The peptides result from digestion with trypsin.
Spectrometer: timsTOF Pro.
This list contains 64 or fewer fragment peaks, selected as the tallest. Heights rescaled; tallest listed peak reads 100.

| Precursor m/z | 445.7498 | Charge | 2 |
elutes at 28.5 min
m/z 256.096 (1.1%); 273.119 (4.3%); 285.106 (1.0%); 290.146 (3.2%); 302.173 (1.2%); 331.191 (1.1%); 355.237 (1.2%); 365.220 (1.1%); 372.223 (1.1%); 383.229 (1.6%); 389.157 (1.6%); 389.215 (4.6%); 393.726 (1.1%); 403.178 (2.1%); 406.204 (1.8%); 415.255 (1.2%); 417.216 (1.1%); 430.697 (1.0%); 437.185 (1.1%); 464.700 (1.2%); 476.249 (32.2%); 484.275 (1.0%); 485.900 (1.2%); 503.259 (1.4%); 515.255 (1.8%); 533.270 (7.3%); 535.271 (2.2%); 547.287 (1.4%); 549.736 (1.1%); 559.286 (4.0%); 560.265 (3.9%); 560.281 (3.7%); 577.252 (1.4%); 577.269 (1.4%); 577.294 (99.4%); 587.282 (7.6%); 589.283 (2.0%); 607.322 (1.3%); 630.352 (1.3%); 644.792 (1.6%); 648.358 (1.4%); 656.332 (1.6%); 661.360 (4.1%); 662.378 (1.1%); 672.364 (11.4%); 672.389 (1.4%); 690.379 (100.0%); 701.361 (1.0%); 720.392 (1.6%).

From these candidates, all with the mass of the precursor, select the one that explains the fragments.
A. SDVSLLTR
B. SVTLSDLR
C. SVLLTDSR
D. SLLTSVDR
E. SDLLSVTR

Answer: D

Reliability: very strong
Peak annotations: {"273.12": "y2-17", "290.15": "y2", "302.17": "internal LTS", "389.22": "y3", "393.73": "y7-17^2", "415.26": "b4", "476.25": "y4", "484.28": "b5-18", "559.29": "y5-18", "560.27": "y5-17", "577.29": "y5", "672.36": "y6-18", "690.38": "y6"}